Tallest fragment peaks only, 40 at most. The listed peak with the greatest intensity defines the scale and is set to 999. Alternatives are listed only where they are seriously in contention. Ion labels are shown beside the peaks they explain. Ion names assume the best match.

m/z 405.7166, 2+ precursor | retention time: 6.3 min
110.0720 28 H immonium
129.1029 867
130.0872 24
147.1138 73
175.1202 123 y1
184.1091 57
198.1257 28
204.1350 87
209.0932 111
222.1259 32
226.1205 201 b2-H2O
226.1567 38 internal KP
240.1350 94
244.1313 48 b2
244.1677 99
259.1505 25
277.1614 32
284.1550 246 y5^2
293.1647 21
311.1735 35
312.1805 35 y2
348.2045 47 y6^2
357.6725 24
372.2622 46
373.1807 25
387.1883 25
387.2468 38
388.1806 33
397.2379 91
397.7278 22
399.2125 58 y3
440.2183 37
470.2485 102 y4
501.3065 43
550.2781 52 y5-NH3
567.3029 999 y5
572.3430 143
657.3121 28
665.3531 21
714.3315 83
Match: DKPASHR (confidence 0.99)
PTMs: none; Formula: C33H55N13O11; Calculated monoisotopic mass: 809.4144 Da; Precursor mass error: +5.2 ppm; Explained intensity: 47%; Bonds covered: 6 of 6; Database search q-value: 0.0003; Source protein: thioredoxin-dependent peroxiredoxin (C3Y92_05055, A0A4P6HHN6); Order taken from the database: none

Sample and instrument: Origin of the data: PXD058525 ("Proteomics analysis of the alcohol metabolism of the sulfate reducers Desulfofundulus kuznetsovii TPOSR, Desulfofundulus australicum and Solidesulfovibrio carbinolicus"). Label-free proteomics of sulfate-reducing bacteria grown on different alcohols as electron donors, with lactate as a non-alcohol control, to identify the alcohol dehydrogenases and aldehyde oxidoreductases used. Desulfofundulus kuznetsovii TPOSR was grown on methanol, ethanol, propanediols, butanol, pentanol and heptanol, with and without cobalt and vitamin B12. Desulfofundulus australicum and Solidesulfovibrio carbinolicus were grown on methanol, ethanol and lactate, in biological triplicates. Experimental condition: material: cells; genotype: wild type; treatment: electron donor: methanol; dose: 20 mM; medium: sulfate basal medium with cobalt and vitamin B12; time: mid-exponential phase. The peptides result from digestion with trypsin. Instrument = Orbitrap Exploris 480; fragmentation = HCD.